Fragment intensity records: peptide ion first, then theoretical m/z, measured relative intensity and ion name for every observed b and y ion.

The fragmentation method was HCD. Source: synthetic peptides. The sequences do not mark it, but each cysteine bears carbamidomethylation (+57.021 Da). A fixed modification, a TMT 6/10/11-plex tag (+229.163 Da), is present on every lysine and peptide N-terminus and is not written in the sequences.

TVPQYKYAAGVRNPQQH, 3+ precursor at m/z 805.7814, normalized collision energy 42
'156.077' '42' y(1), '284.135' '4' y(2),
'331.218' '100' b(1), '430.286' '60' b(2),
'509.247' '12' y(4), '588.363' '11' b(6) 2+,
'623.290' '2' y(5), '655.398' '12' b(4),
'669.895' '8' b(7) 2+, '705.413' '10' b(8) 2+,
'740.932' '6' b(9) 2+, '769.443' '10' b(10) 2+,
'779.391' '4' y(6), '799.442' '2' y(12) 2+,
'818.461' '7' b(5), '935.481' '4' y(8),
'993.529' '5' y(15) 2+, '1006.518' '7' y(9),
'1077.555' '7' y(10), '1130.634' '2' b(16) 2+,
'1240.618' '7' y(11)

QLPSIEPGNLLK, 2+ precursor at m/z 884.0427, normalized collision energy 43
'358.229' '100' b(1), '376.276' '25' y(1),
'471.313' '27' b(2), '489.360' '11' y(2),
'568.366' '1' b(3), '602.444' '4' y(3),
'655.398' '7' b(4), '716.487' '2' y(4),
'768.482' '3' b(5), '773.508' '2' y(5),
'870.561' '15' y(6), '897.524' '4' b(6),
'999.604' '1' y(7), '1296.772' '1' y(10)

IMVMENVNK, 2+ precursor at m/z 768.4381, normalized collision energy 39
'343.254' '94' b(1), '376.276' '64' y(1),
'474.295' '100' b(2), '490.319' '54' y(2),
'573.363' '65' b(3), '589.387' '21' y(3),
'703.430' '26' y(4), '704.404' '49' b(4),
'832.473' '18' y(5), '833.446' '38' b(5),
'947.489' '35' b(6), '963.513' '25' y(6),
'1046.558' '10' b(7), '1062.582' '13' y(7),
'1160.600' '7' b(8), '1193.622' '21' y(8)

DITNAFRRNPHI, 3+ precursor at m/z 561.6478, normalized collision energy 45
'132.102' '9' y(1), '269.161' '46' y(2),
'345.197' '100' b(1), '366.214' '26' y(3),
'458.281' '64' b(2), '524.293' '51' b(7) 2+,
'559.329' '39' b(3), '602.343' '14' b(8) 2+,
'613.331' '24' y(10) 2+, '636.358' '10' y(5),
'659.365' '4' b(9) 2+, '669.873' '11' y(11) 2+,
'673.372' '49' b(4), '744.409' '27' b(5),
'891.477' '9' b(6)

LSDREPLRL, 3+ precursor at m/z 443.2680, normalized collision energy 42
'132.102' '12' y(1), '249.674' '10' y(4) 2+,
'288.203' '43' y(2), '343.254' '77' b(1),
'351.211' '84' b(4) 2+, '392.245' '30' y(6) 2+,
'401.287' '28' y(3), '415.732' '80' b(5) 2+,
'430.286' '50' b(2), '449.759' '2' y(7) 2+,
'464.258' '41' b(6) 2+, '493.275' '25' y(8) 2+,
'498.340' '95' y(4), '520.801' '28' b(7) 2+,
'545.313' '100' b(3), '627.382' '14' y(5),
'927.510' '2' b(6)

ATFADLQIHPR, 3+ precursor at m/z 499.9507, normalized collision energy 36
'175.119' '15' y(1), '205.119' '9' y(3) 2+,
'261.661' '3' y(4) 2+, '272.172' '45' y(2),
'301.207' '7' b(1), '382.232' '3' y(6) 2+,
'402.255' '19' b(2), '409.231' '36' y(3),
'522.315' '48' y(4), '549.323' '35' b(3),
'620.361' '19' b(4), '650.373' '32' y(5),
'735.387' '100' b(5), '763.457' '7' y(6),
'848.472' '13' b(6), '878.484' '6' y(7),
'949.521' '2' y(8), '976.530' '11' b(7),
'1089.614' '2' b(8)

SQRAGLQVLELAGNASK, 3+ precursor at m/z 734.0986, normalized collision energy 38
'301.185' '3' b(3) 2+, '317.202' '3' b(1),
'336.703' '2' b(4) 2+, '376.276' '26' y(1),
'421.756' '4' b(6) 2+, '445.261' '2' b(2),
'463.308' '39' y(2), '485.785' '34' b(7) 2+,
'534.345' '25' y(3), '535.319' '41' b(8) 2+,
'591.861' '33' b(9) 2+, '601.362' '2' b(3),
'648.388' '19' y(4), '656.383' '100' b(10) 2+,
'705.409' '57' y(5), '712.925' '26' b(11) 2+,
'729.421' '9' b(5), '748.443' '16' b(12) 2+,
'776.446' '43' y(6), '776.954' '6' b(13) 2+,
'833.976' '6' b(14) 2+, '842.505' '3' b(6),
'869.494' '1' b(15) 2+, '889.530' '14' y(7),
'942.547' '2' y(16) 2+, '970.563' '6' b(7),
'1018.573' '9' y(8), '1069.632' '4' b(8),
'1131.657' '4' y(9), '1182.716' '2' b(9),
'1311.758' '5' b(10)

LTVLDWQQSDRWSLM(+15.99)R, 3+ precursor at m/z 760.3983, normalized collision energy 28
'175.119' '16' y(1), '343.254' '14' b(1),
'432.729' '57' y(6) 2+, '444.302' '4' b(2),
'522.270' '3' y(4), '533.759' '1' y(8) 2+,
'656.454' '6' b(4), '708.350' '3' y(5),
'754.857' '100' y(11) 2+, '771.481' '72' b(5),
'786.423' '4' b(11) 2+, '812.370' '3' y(12) 2+,
'868.912' '2' y(13) 2+, '879.462' '2' b(12) 2+,
'922.978' '3' b(13) 2+, '957.561' '3' b(6),
'968.970' '6' y(15) 2+, '979.520' '5' b(14) 2+,
'1053.038' '5' b(15) 2+, '1085.619' '1' b(7),
'1415.737' '5' b(10)

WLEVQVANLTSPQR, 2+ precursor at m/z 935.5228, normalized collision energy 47
'175.119' '56' y(1), '303.178' '6' y(2),
'400.230' '28' y(3), '416.250' '100' b(1),
'487.262' '13' y(4), '529.334' '48' b(2),
'588.310' '6' y(5), '658.376' '95' b(3),
'701.394' '6' y(6), '757.445' '33' b(4),
'885.503' '36' b(5), '984.572' '4' b(6),
'985.543' '6' y(9), '1055.609' '3' b(7),
'1169.652' '3' b(8), '1212.670' '5' y(11)

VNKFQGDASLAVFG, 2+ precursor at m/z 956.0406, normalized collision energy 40
'223.108' '9' y(2), '329.239' '7' b(1),
'443.282' '4' b(2), '624.361' '100' b(7) 2+,
'659.880' '39' b(8) 2+, '703.396' '80' b(9) 2+,
'759.938' '15' b(10) 2+, '795.456' '7' b(11) 2+,
'800.539' '4' b(3), '918.525' '2' b(13) 2+,
'947.608' '2' b(4), '1075.666' '2' b(5),
'1132.688' '1' b(6), '1247.715' '5' b(7),
'1318.752' '3' b(8), '1405.784' '2' b(9)